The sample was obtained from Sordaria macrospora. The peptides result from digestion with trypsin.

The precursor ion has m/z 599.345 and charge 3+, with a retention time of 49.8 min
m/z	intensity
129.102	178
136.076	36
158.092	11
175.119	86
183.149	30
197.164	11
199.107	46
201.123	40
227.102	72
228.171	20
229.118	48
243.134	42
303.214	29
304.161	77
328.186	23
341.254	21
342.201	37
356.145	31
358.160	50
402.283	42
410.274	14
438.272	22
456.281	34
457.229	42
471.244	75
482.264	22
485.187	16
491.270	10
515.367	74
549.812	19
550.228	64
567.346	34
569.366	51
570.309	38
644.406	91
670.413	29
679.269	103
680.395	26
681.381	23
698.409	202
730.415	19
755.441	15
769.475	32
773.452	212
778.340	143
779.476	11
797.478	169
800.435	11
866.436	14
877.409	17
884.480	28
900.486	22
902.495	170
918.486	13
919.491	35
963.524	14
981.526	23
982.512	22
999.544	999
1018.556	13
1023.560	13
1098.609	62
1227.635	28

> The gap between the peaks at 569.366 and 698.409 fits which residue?
The step is 129.043; glutamate (E) has residue mass 129.043 and matches it.

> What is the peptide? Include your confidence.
{"KVLDLEVPEEELVKR": "99%"}

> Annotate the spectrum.
175.119 y1+, 303.214 y2+, 402.283 y3+, 515.367 y4+, 644.406 y5+, 773.452 y6+, 902.495 y7+, 999.544 y8+, 1098.609 y9+, 549.812 y9++, 228.171 b2+, 341.254 b3+, 456.281 b4+, 569.366 b5+, 698.409 b6+, 797.478 b7+, 158.092 y1-NH3+, 755.441 y6-H2O+, 884.480 y7-H2O+, 982.512 y8-NH3+, 491.270 y8-H2O++, 438.272 b4-H2O+, 680.395 b6-H2O+, 681.381 b6-NH3+, 670.413 a6+, 199.107 int. PE-CO, 201.123 int. LD-CO, 227.102 int. PE, 229.118 int. LD, 243.134 int. LE, 328.186 int. VLD, 342.201 int. LDL, 356.145 int. PEE, 358.160 int. DLE, 457.229 int. DLEV, 471.244 int. LDLE, 485.187 int. PEEE
Probable co-eluting peptide: KPEVLYSTVVEMDER [z=3] - 304.161 y2+, 550.228 y4+, 567.346 b5+, 679.269 y5+, 730.415 b6+, 778.340 y6+, 877.409 y7+